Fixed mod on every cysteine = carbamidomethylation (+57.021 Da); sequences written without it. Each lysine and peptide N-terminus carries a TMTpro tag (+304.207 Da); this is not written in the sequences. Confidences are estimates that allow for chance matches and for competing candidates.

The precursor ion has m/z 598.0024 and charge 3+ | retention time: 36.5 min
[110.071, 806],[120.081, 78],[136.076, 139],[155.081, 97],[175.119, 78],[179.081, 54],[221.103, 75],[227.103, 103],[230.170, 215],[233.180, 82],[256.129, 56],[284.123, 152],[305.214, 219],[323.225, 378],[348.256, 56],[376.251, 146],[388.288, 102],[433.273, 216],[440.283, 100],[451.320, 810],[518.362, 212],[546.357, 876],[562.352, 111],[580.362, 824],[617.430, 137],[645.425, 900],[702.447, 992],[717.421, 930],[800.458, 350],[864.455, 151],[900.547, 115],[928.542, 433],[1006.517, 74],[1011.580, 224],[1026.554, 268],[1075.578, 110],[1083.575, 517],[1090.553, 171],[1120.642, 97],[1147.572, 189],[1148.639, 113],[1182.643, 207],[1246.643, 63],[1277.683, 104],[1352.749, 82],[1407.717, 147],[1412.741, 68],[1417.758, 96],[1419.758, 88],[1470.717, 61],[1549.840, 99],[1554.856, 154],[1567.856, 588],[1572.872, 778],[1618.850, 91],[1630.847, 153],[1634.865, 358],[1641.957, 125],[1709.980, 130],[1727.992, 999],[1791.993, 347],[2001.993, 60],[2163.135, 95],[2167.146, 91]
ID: AGLVGPEM(ox)HEK (secure, 99%)
Monoisotopic mass: 1790.9846 Da; Mass error: +0.4 ppm; Share of listed intensity explained: 66%; Bonds covered: 9 of 10; Neutral mass: 1790.985 Da
Assignments:
ion	m/z
b5	702.447
y3	717.421
b4	645.425
b3	546.357
y2	580.362
y1	451.320
imm. H	110.071
y7-CH4SO	1083.575
b7	928.542
y4-CH4SO	800.458
precursor	1791.993
y6-CH4SO	1026.554
b8-CH4SO	1011.580
whole tag	305.214
b2	433.273
a3	518.362
y8-CH4SO	1182.643
y7	1147.572
y6	1090.553
int. GPE	284.123
y4	864.455
b1	376.251
a4	617.430
a7	900.547
b9-CH4SO	1148.639
y2-H2O	562.352
b8	1075.578
b10-CH4SO	1277.683
int. PE	227.103
int. GP	155.081
y10-CH4SO	1352.749
y8	1246.643
a1	348.256

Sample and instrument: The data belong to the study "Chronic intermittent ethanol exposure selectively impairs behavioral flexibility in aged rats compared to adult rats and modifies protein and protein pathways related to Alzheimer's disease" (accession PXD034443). Sample: Rattus norvegicus. The sample: material: hippocampus; time: young adult (8 weeks old at start); tmt mix: ethanol gavage and water gavage rats; fraction: 24. The proteins were cleaved with trypsin. Instrument = Q Exactive HF.